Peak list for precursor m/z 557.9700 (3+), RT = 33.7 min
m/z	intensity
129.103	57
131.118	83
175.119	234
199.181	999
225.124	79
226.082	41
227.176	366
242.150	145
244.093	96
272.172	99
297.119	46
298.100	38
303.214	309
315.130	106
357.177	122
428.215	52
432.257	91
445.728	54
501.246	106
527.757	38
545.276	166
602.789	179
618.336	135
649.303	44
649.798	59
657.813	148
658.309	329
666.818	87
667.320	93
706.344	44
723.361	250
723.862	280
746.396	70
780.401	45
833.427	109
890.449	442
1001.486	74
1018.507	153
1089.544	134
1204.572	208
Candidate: IIIQDAQGSQWEKR 90%
Theoretical neutral mass: 1670.8740 Da; Intensity explained: 89%; Measured neutral mass: 1670.888 Da
Interpreted peaks: 175.119 = y_1, 199.181 = a_2, 227.176 = b_2, 242.150 = IQ internal, 244.093 = QD internal, 303.214 = y_2, 315.130 = QDA internal, 357.177 = IQD internal, 428.215 = IQDA internal, 432.257 = y_3, 445.728 = y_7++, 501.246 = y_8-NH3++, 545.276 = y_9++, 602.789 = y_10++, 618.336 = y_4, 657.813 = y_11-H2O++, 658.309 = y_11-NH3++, 666.818 = y_11++, 667.320 = y_11++ isotope, 723.361 = y_12++, 723.862 = y_12++ isotope, 746.396 = y_5, 833.427 = y_6, 890.449 = y_7, 1001.486 = y_8-NH3, 1018.507 = y_8, 1089.544 = y_9, 1204.572 = y_10

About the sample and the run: This sample is of Homo sapiens origin. Fragmentation used: HCD.